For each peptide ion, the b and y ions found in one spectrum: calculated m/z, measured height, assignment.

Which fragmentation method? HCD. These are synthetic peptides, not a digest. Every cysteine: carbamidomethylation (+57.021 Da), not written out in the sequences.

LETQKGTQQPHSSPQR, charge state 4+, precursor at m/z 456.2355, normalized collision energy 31
175.119 11 y1
243.134 27 b2
400.230 11 y3
404.707 40 y7(2+)
450.901 20 y12(3+)
487.262 18 y4
527.269 100 y14(3+)
570.284 85 y15(3+)
574.294 43 y5
583.289 10 y10(2+)
611.800 69 y11(2+)
675.847 90 y12(2+)
711.353 14 y6
808.406 42 y7

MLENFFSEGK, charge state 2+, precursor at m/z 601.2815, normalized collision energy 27
147.113 4 y1
204.134 14 y2
245.132 51 b2
333.177 5 y3
374.174 12 b3
420.209 23 y4
488.217 5 b4
535.761 7 y9(2+)
567.277 31 y5
635.286 2 b5
714.346 28 y6
828.389 53 y7
957.431 100 y8
1070.515 29 y9

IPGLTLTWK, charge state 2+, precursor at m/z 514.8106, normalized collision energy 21
147.113 1 y1
211.144 5 b2
268.166 1 b3
333.192 1 y2
381.250 1 b4
409.742 1 y7(2+)
434.240 1 y3
458.269 100 y8(2+)
482.297 1 b5
547.324 1 y4
595.381 1 b6
648.372 3 y5
696.429 1 b7
761.456 1 y6
818.477 11 y7
882.508 1 b8
915.530 11 y8

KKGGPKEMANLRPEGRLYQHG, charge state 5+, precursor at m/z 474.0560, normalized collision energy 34
129.102 100 b2(2+)
186.124 2 b4(2+)
213.098 32 y2
234.650 2 b5(2+)
257.197 2 b2
298.698 4 b6(2+)
309.156 1 y5(2+)
314.219 1 b3
341.157 2 y3
352.846 3 y9(3+)
363.219 4 b7(2+)
371.240 4 b4
387.206 1 y6(2+)
404.879 1 y10(3+)
415.717 31 y7(2+)
428.739 2 b8(2+)
437.584 1 b12(3+)
442.574 3 y11(3+)
464.258 4 b9(2+)
468.293 19 b5
469.934 2 b13(3+)
480.238 1 y8(2+)
480.588 6 y12(3+)
504.267 25 y13(3+)
512.949 2 b14(3+)
521.279 2 b10(2+)
528.765 50 y9(2+)
547.947 42 y14(3+)
590.962 34 y15(3+)
596.388 3 b6
606.815 2 y10(2+)
617.304 3 y5
633.660 25 y16(3+)
663.357 2 y11(2+)
666.011 3 y17(3+)
676.039 20 b18(3+)
685.018 4 y18(3+)
704.025 12 y19(3+)
720.379 5 y12(2+)
755.897 16 y13(2+)
821.418 6 y14(2+)
885.939 8 y15(2+)
949.986 3 y16(2+)
1056.522 2 y9

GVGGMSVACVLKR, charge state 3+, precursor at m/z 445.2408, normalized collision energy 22
157.097 8 b2
175.119 1 y1
214.119 1 b3
271.140 1 b4
303.214 1 y2
373.721 1 y6(2+)
402.181 1 b5
416.298 1 y3
423.255 1 y7(2+)
466.771 6 y8(2+)
515.366 1 y4
532.291 3 y9(2+)
560.802 5 y10(2+)
580.302 1 b12(2+)
589.313 100 y11(2+)
675.397 1 y5
746.434 3 y6
845.503 1 y7
932.535 1 y8

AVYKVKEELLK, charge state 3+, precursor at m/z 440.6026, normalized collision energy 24
147.113 3 y1
171.113 9 b2
260.197 1 y2
316.187 1 y5(2+)
334.176 1 b3
345.221 1 b6(2+)
373.281 1 y3
380.234 1 y6(2+)
409.742 1 b7(2+)
429.768 2 y7(2+)
462.271 1 b4
474.263 1 b8(2+)
493.816 7 y8(2+)
502.324 1 y4
530.805 1 b9(2+)
561.340 1 b5
575.348 100 y9(2+)
587.348 1 b10(2+)
624.882 14 y10(2+)
631.366 3 y5
689.434 1 b6
759.461 2 y6
858.529 5 y7
986.624 1 y8
1060.604 1 b9

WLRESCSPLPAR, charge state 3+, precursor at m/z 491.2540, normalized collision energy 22
172.108 4 y3(2+)
175.119 2 y1
228.650 1 y4(2+)
246.156 1 y2
277.176 43 y5(2+)
300.171 2 b2
320.692 9 y6(2+)
336.677 2 b5(2+)
343.209 58 y3
400.708 5 y7(2+)
416.692 11 b6(2+)
456.293 11 y4
460.208 25 b7(2+)
508.735 11 b8(2+)
553.346 100 y5
565.277 7 b9(2+)
585.314 1 b4
586.796 17 y10(2+)
640.378 16 y6
643.338 15 y11(2+)
672.346 4 b5
800.408 1 y7
832.377 8 b6
919.409 22 b7
1129.546 1 b9

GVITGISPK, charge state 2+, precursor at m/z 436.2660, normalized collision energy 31
147.113 6 y1
157.097 19 b2
244.166 52 y2
270.181 6 b3
301.679 1 y6(2+)
331.198 36 y3
358.221 1 y7(2+)
371.229 2 b4
444.282 6 y4
501.303 48 y5
602.351 100 y6
715.435 59 y7

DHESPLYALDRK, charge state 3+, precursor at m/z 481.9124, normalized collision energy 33
147.113 42 y1
152.111 6 y2(2+)
253.093 35 b2
266.166 7 y4(2+)
283.614 8 b5(2+)
301.685 17 y5(2+)
303.214 23 y2
382.136 23 b3
383.216 22 y6(2+)
418.241 33 y3
469.168 67 b4
488.285 10 y8(2+)
531.325 61 y4
531.801 5 y9(2+)
596.322 7 y10(2+)
602.362 100 y5
679.305 73 b6
765.425 62 y6
842.368 14 b7

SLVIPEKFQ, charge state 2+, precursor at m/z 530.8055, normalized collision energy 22
147.076 2 y1
201.123 28 b2
294.145 1 y2
300.192 69 b3
324.671 7 y5(2+)
381.213 3 y6(2+)
413.276 28 b4
422.240 2 y3
430.747 3 y7(2+)
457.771 1 b8(2+)
487.289 1 y8(2+)
510.329 1 b5
551.282 1 y4
639.371 1 b6
648.335 100 y5
761.419 29 y6
767.466 1 b7
860.488 17 y7
914.535 5 b8

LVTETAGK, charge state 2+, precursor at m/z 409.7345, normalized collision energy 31
147.113 100 y1
204.134 26 y2
213.160 9 b2
275.171 24 y3
376.219 25 y4
606.309 94 y6
672.356 6 b7
705.378 52 y7

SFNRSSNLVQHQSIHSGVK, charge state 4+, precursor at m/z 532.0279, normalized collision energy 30
147.113 25 y1
235.108 12 b2
331.514 5 y9(3+)
390.235 11 y4
397.183 5 b7(2+)
496.767 31 y9(2+)
527.294 9 y5
560.797 20 y10(2+)
610.331 46 y11(2+)
631.001 100 y17(3+)
635.818 61 b11(2+)
680.024 23 y18(3+)
723.894 8 y13(2+)
727.410 10 y7
793.359 50 b7
855.468 9 y8
906.443 30 b8
992.527 10 y9

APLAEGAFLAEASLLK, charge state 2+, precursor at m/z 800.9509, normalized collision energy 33
147.113 29 y1
169.097 100 b2
260.197 20 y2
282.181 82 b3
353.218 24 b4
373.281 9 y3
460.313 15 y4
482.261 21 b5
531.350 15 y5
539.282 8 b6
610.320 10 b7
660.393 12 y6
731.430 21 y7
757.388 9 b8
844.514 19 y8
941.509 12 b10
991.582 23 y9
1062.619 18 y10
1119.641 53 y11
1248.683 37 y12
1319.721 45 y13
1432.805 17 y14